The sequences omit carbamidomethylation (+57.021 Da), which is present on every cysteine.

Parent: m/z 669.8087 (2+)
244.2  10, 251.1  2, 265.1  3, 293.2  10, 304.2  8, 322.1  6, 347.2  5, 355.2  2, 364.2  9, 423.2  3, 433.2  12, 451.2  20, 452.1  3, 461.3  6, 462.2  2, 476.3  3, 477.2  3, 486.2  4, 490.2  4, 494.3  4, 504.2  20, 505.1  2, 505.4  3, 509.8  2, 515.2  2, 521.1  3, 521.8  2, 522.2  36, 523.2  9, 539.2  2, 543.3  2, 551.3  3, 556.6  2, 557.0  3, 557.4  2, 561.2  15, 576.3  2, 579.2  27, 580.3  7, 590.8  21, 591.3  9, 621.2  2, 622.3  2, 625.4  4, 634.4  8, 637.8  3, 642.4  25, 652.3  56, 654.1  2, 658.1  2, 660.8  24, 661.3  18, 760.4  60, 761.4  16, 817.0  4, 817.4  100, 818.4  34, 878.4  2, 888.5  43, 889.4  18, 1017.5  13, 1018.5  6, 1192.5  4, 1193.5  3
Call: ASYEAGPSDNSLK
Posterior probability: 99%
Modifications: none | Molecular formula: C56H87N15O23 | Calculated monoisotopic mass: 1337.6099 Da | Precursor mass error: -5.3 ppm | Bond coverage: 10 of 12 | Protein's organism: Prymnesium parvum | Order not shown by the fragments: P7-S8, S11-L12
Peaks accounted for: b3-H2O+ = 304.2 | b3+ = 322.1 | y3+ = 347.2 | a4+ = 423.2 | b4-H2O+ = 433.2 | b4+ = 451.2 | b4+ 13C = 452.1 | y4+ = 461.3 | y4+ 13C = 462.2 | a5+ = 494.3 | b5-H2O+ = 504.2 | b5-H2O+ 13C = 505.1 | b5+ = 522.2 | b5+ 13C = 523.2 | a6+ = 551.3 | b6-H2O+ = 561.2 | y5+ = 576.3 | b6+ = 579.2 | b6+ 13C = 580.3 | y11++ = 590.8 | y12++ = 634.4 | p-H2O++ = 660.8 | y7+ = 760.4 | y7+ 13C = 761.4 | y8+ = 817.4 | y8+ 13C = 818.4 | b9+ = 878.4 | y9+ = 888.5 | y9+ 13C = 889.4 | y10+ = 1017.5 | y10+ 13C = 1018.5 | b12+ = 1192.5 | b12+ 13C = 1193.5

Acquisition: The sample was sourced from Prymnesium parvum. Bottom-up label-free proteomics of the haptophyte alga Prymnesium parvum strain 12B1, aimed at finding tryptic peptides that confirm expression of the putative giant PKZILLA polyketide synthase proteins. One cell pellet was digested and injected three times as technical replicates. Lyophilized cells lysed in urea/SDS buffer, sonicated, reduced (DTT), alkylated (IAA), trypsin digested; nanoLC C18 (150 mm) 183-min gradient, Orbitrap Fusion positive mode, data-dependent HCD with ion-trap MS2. Sample conditions: strain: 12B1; material: lyophilized cell pellet; extract: tryptic peptides (urea/SDS lysate). Protease used: trypsin. The spectra come from Orbitrap Fusion, and fragmentation was by CID. The fragment scans are low resolution (about ±0.5 m/z).